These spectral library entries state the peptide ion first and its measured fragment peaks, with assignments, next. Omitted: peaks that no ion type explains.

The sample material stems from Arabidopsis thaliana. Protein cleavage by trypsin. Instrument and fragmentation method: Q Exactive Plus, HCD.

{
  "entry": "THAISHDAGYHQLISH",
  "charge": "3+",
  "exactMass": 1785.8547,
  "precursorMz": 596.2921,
  "data": [[101.071,7,"Q immonium"],[110.071,78,"H immonium"],[136.075,25,"Y immonium"],[156.077,86,"y1"],[173.129,10,"internal-IS-CO"],[201.123,6,"internal-IS"],[209.103,5,"internal-HA"],[211.119,13,"a2"],[221.103,7,"b2-H2O"],[225.098,36,"y2-H2O"],[239.113,100,"b2"],[243.109,57,"y2"],[253.093,7,"internal-HD"],[266.122,5,"internal-HQ"],[292.136,5,"b3-H2O"],[301.130,7,"internal-YH"],[310.149,46,"b3"],[356.190,10,"y3"],[367.700,19,"y6^2"],[381.679,12,"b7^2"],[395.242,5,"a4"],[423.234,12,"b4"],[445.711,7,"b9^2"],[469.277,13,"y4"],[513.258,22,"y9^2"],[562.607,24,"y15^3"],[580.307,7,"y5-NH3"],[590.291,10,"parent-H2O^3"],[639.307,20,"y11^2"],[659.797,29,"b12^2"],[682.822,22,"y12^2"],[716.341,31,"b13^2"],[730.354,7,"y13-H2O^2"],[734.395,12,"y6"],[739.362,22,"y13^2"],[762.345,19,"b7"],[766.373,10,"y14-NH3^2"],[772.881,6,"b14^2"],[774.882,55,"y14^2"],[816.400,8,"b15^2"],[890.416,7,"b9"],[954.468,11,"y8"],[1025.503,10,"y9"],[1140.543,8,"y10"]]
}
Assignment confidence: 99%